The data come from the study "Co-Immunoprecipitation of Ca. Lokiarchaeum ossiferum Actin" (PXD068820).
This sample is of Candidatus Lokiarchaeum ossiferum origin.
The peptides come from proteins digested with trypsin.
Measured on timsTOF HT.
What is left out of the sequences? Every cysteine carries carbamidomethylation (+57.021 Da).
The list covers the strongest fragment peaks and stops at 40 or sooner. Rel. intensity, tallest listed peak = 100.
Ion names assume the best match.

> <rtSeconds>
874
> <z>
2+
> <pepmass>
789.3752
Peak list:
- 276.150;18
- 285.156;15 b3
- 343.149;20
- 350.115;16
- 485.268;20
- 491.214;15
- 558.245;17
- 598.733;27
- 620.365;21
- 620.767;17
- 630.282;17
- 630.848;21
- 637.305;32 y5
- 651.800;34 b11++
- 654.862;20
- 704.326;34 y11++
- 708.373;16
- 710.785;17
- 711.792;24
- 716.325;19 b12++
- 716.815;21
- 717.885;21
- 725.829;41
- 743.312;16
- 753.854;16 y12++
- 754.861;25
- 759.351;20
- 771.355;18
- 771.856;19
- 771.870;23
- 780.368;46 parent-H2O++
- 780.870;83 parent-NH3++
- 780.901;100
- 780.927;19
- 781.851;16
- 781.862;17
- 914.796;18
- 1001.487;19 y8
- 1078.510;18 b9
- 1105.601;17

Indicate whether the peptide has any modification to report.
Negative.

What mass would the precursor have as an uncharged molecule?
It comes to 1576.736 Da, via (m/z − 1.00728) × 2.

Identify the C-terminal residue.
K, that is, lysine.

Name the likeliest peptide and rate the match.
  AVNYELNHHSHEK, 99%